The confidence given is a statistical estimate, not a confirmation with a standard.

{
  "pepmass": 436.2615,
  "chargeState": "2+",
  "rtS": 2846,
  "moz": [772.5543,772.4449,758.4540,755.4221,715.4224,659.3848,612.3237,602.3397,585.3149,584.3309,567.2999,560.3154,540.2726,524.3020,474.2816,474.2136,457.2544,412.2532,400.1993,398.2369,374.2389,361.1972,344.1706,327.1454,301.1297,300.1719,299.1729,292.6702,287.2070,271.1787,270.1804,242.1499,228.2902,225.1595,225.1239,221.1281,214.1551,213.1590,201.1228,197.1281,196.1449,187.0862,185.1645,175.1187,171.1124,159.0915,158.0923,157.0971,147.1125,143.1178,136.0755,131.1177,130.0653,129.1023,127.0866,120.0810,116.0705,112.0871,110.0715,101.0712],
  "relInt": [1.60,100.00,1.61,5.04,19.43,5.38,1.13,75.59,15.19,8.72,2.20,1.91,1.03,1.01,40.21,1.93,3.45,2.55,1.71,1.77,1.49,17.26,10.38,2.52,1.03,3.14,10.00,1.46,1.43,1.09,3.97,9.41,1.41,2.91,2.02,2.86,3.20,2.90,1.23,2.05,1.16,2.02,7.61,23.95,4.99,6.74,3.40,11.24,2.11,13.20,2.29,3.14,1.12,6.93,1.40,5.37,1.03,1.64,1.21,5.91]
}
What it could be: {"VGLQIWR": "75%", "VGIQIWR": "25%"}
Assigned peaks for the first candidate: imm Q = 101.0712 | imm R-17 = 112.0871 | a2 = 129.1023 | internal GL-28 = 143.1178 | b2 = 157.0971 | y1-17 = 158.0923 | imm W = 159.0915 | internal GL = 171.1124 | y1 = 175.1187 | internal LQ-28 = 214.1551 | internal LQ = 242.1499 | b3 = 270.1804 | internal GLQ = 299.1729 | internal IW = 300.1719 | y2-17 = 344.1706 | y2 = 361.1972 | b4 = 398.2369 | internal GLQI = 412.2532 | y3-17 = 457.2544 | y3 = 474.2816 | y4-18 = 584.3309 | y4-17 = 585.3149 | y4 = 602.3397 | y5 = 715.4224 | y6-17 = 755.4221 | y6 = 772.4449

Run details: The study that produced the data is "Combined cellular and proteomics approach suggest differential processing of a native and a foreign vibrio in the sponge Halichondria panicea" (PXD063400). The sample: organism: Halichondria panicea; material: dissociated sponge cells. The digestion used trypsin. The spectra come from Q Exactive Plus, and fragmentation was by HCD.